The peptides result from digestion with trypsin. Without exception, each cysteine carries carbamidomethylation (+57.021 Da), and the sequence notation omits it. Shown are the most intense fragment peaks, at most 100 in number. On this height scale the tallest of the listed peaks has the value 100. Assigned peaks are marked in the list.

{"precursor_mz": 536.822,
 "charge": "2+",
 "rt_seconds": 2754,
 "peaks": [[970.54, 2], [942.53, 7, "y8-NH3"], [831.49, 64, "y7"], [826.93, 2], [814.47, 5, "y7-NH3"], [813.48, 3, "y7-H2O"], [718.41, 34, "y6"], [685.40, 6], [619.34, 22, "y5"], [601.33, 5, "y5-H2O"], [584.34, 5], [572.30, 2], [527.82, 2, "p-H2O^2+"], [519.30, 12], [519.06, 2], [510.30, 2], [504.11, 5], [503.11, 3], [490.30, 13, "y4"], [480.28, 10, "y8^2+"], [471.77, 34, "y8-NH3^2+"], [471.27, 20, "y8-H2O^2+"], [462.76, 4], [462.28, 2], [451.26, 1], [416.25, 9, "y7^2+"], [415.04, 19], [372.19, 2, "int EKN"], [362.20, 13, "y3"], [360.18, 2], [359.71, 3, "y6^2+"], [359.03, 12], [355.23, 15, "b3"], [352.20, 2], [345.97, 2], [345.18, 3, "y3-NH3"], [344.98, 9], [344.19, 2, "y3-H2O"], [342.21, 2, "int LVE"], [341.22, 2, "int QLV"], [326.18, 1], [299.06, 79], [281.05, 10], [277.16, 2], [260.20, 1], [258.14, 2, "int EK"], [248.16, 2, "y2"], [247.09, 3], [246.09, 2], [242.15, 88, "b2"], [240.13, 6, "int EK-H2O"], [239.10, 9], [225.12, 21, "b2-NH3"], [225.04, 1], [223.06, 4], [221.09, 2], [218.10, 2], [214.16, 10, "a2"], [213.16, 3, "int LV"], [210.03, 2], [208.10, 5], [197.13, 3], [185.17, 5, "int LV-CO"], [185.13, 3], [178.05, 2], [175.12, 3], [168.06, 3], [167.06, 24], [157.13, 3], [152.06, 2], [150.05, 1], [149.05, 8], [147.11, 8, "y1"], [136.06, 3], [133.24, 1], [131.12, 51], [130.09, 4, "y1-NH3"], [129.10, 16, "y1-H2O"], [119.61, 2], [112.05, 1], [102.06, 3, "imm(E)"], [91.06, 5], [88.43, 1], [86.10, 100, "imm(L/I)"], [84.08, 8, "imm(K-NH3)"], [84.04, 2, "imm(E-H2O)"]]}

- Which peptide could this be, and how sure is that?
  LQLVEKNTK - very high

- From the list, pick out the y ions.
  y1, y2, y3, y4, y5, y6, y7 and y8.

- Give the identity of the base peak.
  The peak at m/z 86.10 belongs to imm(L/I), i.e. the immonium ion of leucine or isoleucine.